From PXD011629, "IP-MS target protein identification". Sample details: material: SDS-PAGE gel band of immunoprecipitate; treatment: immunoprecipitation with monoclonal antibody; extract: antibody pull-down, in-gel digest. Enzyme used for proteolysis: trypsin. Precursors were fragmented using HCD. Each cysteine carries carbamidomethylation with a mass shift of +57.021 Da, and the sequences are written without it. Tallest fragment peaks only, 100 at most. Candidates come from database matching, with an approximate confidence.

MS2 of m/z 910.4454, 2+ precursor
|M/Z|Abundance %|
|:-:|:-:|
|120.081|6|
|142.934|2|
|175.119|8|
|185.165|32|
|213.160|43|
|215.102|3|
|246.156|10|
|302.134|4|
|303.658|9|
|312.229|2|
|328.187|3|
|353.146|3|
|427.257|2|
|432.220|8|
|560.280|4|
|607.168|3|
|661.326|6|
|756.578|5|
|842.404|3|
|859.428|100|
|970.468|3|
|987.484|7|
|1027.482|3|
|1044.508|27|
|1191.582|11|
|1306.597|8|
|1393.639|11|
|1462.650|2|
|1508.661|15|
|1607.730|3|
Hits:
1) VLVDSS[Formyl]FGQPTTQGEAR, probability 0.85
Elemental formula: C77H122N22O29
Theoretical neutral mass: 1818.8748 Da
Matched intensity: 93%
Backbone bonds with an ion: 13 of 16
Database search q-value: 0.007
Protein: Cleavage and polyadenylation specificity factor subunit 1 (CPSF1, Q10570)
Organism: Homo sapiens
Order not fixed by the main ion series: V1-L2, P10-T11, G14-E15
Peak labels: {"120.08": "Imm-F", "175.12": "y1", "185.17": "a2", "213.16": "b2", "215.10": "internal VD", "246.16": "y2", "302.13": "internal VDS", "312.23": "b3", "328.19": "internal LVD", "427.26": "b4", "432.22": "y4", "560.28": "y5", "661.33": "y6", "842.40": "y8-NH3", "859.43": "y8", "970.47": "y9-NH3", "987.48": "y9", "1027.48": "y10-NH3", "1044.51": "y10", "1191.58": "y11", "1306.60": "y12", "1393.64": "y13", "1508.66": "y14", "1607.73": "y15"}